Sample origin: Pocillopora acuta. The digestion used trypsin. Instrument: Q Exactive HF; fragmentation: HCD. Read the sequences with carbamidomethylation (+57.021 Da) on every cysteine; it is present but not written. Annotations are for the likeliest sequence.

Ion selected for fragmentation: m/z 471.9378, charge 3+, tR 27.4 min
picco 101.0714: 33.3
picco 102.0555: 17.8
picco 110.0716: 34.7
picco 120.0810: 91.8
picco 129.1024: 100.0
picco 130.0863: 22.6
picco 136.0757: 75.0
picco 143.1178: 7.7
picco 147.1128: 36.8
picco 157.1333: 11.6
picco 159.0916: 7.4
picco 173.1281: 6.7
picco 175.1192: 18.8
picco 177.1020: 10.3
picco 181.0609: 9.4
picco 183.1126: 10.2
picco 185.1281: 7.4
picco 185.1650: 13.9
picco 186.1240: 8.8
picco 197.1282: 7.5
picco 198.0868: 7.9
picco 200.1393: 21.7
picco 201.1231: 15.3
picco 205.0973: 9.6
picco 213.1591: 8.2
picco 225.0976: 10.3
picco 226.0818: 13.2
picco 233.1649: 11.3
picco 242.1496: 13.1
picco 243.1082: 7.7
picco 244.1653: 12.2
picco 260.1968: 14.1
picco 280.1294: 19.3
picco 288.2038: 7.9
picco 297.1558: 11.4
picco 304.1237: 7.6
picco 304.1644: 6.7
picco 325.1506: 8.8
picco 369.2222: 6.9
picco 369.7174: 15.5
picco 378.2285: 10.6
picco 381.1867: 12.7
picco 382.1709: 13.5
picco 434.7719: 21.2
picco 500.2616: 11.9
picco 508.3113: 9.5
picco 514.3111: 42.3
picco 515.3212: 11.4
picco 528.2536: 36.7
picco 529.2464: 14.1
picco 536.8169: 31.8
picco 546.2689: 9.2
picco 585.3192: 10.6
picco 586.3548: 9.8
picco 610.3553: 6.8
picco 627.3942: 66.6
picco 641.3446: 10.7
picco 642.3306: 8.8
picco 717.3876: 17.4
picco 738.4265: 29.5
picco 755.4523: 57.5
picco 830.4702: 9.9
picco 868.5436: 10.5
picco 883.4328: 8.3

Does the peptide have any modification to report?
None.

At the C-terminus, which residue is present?
K, that is, lysine.

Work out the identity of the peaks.
  147.1128 y1+
  244.1653 y2+
  514.3111 y4+
  627.3942 y5+
  755.4523 y6+
  378.2285 y6++
  868.5436 y7+
  434.7719 y7++
  508.3113 y8++
  536.8169 y9++
  586.3548 y10++
  243.1082 b2+
  546.2689 b5+
  129.1024 y1-H2O+
  130.0863 y1-NH3+
  738.4265 y6-NH3+
  369.7174 y6-NH3++
  225.0976 b2-H2O+
  226.0818 b2-NH3+
  325.1506 b3-NH3+
  381.1867 b4-H2O+
  382.1709 b4-NH3+
  528.2536 b5-H2O+
  529.2464 b5-NH3+
  641.3446 b6-H2O+
  642.3306 b6-NH3+
  101.0714 a1+
  177.1020 internal GF-CO
  205.0973 internal GF
  242.1496 internal IQ
  304.1644 internal VGF
  120.0810 imm. F

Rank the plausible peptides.
QNVGFIQLNRPK
Probability correct: 99%

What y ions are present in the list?
y1, y2, y4, y5, y6, y7, y8, y9 and y10.

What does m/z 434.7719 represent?
m/z 434.7719 is assigned as y7++, that is, the last 7 residues (IQLNRPK), charge 2+.